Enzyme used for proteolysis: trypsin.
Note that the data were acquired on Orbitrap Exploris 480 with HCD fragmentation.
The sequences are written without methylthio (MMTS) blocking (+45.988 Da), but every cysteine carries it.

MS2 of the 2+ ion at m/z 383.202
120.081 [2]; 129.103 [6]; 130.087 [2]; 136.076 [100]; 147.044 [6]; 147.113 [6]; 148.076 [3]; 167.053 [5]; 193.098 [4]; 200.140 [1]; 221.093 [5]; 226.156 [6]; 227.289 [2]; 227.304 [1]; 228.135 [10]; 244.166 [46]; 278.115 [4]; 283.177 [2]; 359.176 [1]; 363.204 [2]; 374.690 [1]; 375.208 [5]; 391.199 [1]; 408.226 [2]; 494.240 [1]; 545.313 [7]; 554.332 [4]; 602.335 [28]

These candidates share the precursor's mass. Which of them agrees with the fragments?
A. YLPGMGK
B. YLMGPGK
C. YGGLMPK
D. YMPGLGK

YGGLMPK, labeled C. Matched b and y ions: 2 for A, 2 for B, 8 for C and 2 for D.

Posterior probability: 99%
Explained peaks: y1 (147.113), y2 (244.166), y3 (375.208), y5 (545.313), y6 (602.335), b2 (221.093), b3 (278.115), b4 (391.199), y1-H2O (129.103), y1-NH3 (130.087), y2-H2O (226.156), a2 (193.098), a4 (363.204), p-NH3++ (374.690), int(GGL) (228.135), int(GGLM) (359.176), imm. Y (136.076)